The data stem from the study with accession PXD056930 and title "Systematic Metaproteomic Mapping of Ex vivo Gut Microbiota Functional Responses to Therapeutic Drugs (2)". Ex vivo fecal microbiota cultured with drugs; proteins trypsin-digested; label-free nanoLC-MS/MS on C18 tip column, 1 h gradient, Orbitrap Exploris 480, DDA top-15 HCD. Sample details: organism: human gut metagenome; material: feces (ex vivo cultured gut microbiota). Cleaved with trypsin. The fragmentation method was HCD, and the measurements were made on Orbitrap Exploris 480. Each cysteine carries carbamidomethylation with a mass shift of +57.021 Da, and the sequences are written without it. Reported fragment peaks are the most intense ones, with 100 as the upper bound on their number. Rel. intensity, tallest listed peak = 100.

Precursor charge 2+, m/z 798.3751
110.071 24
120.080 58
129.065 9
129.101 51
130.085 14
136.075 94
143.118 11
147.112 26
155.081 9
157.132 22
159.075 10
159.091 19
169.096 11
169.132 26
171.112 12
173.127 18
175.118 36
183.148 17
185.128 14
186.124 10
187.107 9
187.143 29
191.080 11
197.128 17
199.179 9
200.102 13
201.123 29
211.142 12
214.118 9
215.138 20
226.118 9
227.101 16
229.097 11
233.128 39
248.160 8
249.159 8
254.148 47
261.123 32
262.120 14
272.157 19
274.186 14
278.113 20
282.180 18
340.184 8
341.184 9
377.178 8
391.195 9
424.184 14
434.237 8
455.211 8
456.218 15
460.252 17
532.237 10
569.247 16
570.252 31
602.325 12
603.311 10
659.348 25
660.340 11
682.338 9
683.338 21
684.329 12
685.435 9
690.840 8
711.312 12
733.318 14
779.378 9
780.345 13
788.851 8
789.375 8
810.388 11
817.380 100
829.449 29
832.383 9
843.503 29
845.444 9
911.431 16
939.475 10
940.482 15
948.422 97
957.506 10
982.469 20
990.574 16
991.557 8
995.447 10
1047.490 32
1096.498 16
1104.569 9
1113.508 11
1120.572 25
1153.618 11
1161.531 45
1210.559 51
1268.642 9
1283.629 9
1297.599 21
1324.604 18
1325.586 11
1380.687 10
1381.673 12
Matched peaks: 817.380 [y7+], 948.422 [y8+], 136.075 [immonium Y], 254.148 [b3-H2O+], 1161.531 [y10+], 175.118 [y1+], 1047.490 [y9+], 272.157 [b3+], 1324.604 [y11+], 460.252 [y4+], 159.075 [b2+], 532.237 [b5-NH3+], 391.195 [LYN internal], 779.378 [b7+], 377.178 [YNV internal], 789.375 [precursor-H2O++]
Putative peptide: ASLYNVMPMEGVER, 0.90
Formula: C68H110N18O22S2
Calculated monoisotopic mass: 1594.7483 Da
Mass error: -8.0 ppm
Explained intensity: 29%
Neutral mass: 1594.736 Da
Residues whose order the peaks leave open: A1-S2, P8-E10, G11-E13